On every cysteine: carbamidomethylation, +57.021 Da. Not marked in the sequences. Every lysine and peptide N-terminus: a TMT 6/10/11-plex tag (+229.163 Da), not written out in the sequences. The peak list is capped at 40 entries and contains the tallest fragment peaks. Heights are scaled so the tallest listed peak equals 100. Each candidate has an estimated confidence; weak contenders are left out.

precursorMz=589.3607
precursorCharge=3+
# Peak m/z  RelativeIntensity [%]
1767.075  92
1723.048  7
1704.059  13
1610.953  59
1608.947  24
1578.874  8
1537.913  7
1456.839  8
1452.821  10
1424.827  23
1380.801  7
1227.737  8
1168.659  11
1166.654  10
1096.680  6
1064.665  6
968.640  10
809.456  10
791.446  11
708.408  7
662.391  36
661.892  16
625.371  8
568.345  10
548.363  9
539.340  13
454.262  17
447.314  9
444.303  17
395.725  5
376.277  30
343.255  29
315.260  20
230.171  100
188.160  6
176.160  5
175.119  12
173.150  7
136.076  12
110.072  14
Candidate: ITPEEAKYK
Estimated confidence: 99%
PTMs: only the fixed ones
Chemical formula: C73[13C]12H139N14[15N]3O22
Intensity explained: 35%
Bonds covered: 5 of 8
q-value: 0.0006
Precursor neutral mass: 1765.060 Da
Residues the ladder does not order: P3-E4, E5-K7
Fragment annotation:
376.277  y1 +K
539.340  y2 +Y
1096.680  y5 +EAK
661.892  y7²⁺ +PE
343.255  b1 +I
444.303  b2 +T
1227.737  b7
315.260  a1
136.076  Imm-Y
230.171  intact tag

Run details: Species: Homo sapiens. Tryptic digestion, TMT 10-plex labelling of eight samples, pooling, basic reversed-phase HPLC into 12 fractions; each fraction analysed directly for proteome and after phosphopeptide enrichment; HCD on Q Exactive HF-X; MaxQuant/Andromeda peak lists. Experimental condition: strain: iPSC line with NKX2-1 GFP and SFTPC tdTomato reporters; material: iPSC-derived alveolar epithelial type 2 cells; genotype: doxycycline-inducible KRAS G12D in AAVS1; extract: whole proteome; tmt mix: doxycycline vs vehicle. The enzyme used for digestion was trypsin. The instrument used was Q Exactive HF-X. Fragment peaks have been charge-reduced to 1+ wherever their charge could be determined.